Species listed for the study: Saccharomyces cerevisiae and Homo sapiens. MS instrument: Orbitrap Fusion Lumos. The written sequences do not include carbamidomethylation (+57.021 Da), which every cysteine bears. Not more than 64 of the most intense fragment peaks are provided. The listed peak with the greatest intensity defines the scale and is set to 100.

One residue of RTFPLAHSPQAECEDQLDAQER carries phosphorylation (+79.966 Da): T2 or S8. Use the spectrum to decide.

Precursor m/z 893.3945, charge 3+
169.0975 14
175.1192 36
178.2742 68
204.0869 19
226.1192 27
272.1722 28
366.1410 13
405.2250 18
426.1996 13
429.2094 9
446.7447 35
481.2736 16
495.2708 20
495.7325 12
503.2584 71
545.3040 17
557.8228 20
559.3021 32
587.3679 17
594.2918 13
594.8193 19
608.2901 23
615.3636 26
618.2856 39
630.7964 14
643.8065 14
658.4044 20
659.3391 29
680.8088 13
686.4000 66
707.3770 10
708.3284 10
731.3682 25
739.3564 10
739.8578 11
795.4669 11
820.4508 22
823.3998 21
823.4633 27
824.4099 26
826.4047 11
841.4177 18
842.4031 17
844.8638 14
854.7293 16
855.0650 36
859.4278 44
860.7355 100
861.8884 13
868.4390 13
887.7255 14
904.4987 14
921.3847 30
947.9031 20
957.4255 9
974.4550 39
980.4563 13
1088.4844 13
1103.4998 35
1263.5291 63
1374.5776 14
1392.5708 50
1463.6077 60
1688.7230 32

Site assignment: S8 (RTFPLAHS(+79.97)PQAECEDQLDAQER). ion(s): b5+ at 615.3636, b6+ at 686.4000 and b7+ at 823.4633 | fits: S8 | does not fit: T2.

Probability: 99%
Ion assignments:
175.1192,y1+
226.1192,PQ internal
405.2250,b3+
426.1996,PQAE internal
446.7447,b8-H3PO4++
495.2708,b9-H3PO4++
495.7325,b8++
503.2584,y4+
559.3021,b10-H3PO4++
587.3679,a5+
594.8193,b11-H3PO4++
608.2901,b10++
615.3636,b5+
618.2856,y5+
643.8065,b11++
658.4044,a6+
659.3391,b12-H3PO4++
686.4000,b6+
708.3284,b12++
731.3682,y6+
739.3564,b13-H3PO4++
739.8578,b13-H3PO4++ 13C
795.4669,a7+
823.4633,b7+
841.4177,y7-H2O+
842.4031,y7-NH3+
844.8638,y14++
859.4278,y7+
860.7355,precursor-H3PO4+++
887.7255,precursor-NH3+++
947.9031,y16-H3PO4++
957.4255,y8-NH3+
974.4550,y8+
1103.4998,y9+
1263.5291,y10+
1392.5708,y11+
1463.6077,y12+
1688.7230,y14+